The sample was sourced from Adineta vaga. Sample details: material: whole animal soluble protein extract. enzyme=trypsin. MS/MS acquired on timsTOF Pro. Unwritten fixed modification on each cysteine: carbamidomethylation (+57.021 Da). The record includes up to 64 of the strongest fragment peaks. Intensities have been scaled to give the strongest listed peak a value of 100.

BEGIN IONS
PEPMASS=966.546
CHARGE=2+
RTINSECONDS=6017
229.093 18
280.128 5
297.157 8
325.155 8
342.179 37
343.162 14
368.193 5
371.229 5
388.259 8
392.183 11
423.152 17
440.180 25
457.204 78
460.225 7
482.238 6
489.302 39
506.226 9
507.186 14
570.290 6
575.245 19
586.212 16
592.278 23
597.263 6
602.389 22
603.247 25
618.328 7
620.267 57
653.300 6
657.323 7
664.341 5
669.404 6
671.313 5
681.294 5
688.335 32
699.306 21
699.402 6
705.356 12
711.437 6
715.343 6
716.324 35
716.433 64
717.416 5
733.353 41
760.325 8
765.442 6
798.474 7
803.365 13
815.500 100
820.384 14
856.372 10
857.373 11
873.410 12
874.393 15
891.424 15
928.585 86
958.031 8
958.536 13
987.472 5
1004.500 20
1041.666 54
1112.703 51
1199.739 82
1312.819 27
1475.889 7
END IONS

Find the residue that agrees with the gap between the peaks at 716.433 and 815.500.
Taking the difference yields 99.067, in agreement with valine (V), residue mass 99.068.

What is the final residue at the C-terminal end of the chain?
Lysine, symbol K.

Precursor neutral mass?
1931.077 Da, obtained as 2 × (m/z − 1.00728).

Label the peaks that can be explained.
{"b2": 229.093, "b3-17": 325.155, "b3": 342.179, "internal NLD": 343.162, "y3-17": 371.229, "y3": 388.259, "internal LDY": 392.183, "b4-17": 440.180, "b4": 457.204, "y4": 489.302, "internal NLDY": 506.226, "a5": 592.278, "y5": 602.389, "b5-17": 603.247, "b5": 620.267, "y6-17": 699.402, "a6": 705.356, "b6-18": 715.343, "b6-17": 716.324, "y6": 716.433, "b6": 733.353, "y7-17": 798.474, "b7-17": 803.365, "y7": 815.500, "b7": 820.384, "b8-18": 873.410, "b8-17": 874.393, "b8": 891.424, "y8": 928.585, "precursor-17(2+)": 958.031, "precursor-17(2+)+i": 958.536, "b9-17": 987.472, "b9": 1004.500, "y9": 1041.666, "y10": 1112.703, "y11": 1199.739, "y12": 1312.819, "y13": 1475.889}

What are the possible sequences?
NNLDYLSAILVNLTQLK
ID confidence: almost certain, 99%
Runners-up: nothing close

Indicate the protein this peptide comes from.
Protein HGH1 homolog (EDS130_LOCUS12961, A0A814E6G1, Adineta ricciae), residues 779 to 795; the same sequence is also encoded elsewhere (other genes: 1).

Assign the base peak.
Peak m/z 815.500 -> y7: the last 7 residues (VNLTQLK), charge 1+.